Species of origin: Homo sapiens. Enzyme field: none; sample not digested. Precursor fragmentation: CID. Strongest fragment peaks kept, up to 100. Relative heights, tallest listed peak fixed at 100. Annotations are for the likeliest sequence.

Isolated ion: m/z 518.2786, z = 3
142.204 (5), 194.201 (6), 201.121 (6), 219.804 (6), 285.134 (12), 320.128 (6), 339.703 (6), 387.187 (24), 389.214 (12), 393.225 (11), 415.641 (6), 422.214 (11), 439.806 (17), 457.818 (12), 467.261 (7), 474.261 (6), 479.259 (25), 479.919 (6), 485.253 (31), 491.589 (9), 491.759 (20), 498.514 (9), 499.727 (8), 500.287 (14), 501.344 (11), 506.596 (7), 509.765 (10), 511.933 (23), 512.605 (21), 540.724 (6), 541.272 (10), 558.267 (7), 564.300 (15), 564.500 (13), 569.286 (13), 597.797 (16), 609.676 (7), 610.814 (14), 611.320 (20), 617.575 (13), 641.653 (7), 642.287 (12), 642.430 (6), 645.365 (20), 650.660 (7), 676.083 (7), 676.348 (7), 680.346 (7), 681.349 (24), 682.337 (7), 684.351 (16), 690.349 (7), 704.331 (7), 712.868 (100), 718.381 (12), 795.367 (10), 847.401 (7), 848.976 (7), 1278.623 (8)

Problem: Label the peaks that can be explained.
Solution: {"389.214": "y3", "500.287": "y4-NH3", "509.765": "b10-H2O++", "512.605": "parent-NH3+++", "558.267": "b6-NH3", "610.814": "y11++", "611.320": "y11++ iso1", "645.365": "y5", "684.351": "y12++", "712.868": "y13++", "718.381": "b13++", "795.367": "b8"}

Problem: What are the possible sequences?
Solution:
#1 KGFGGQYGIQKDRV - 99%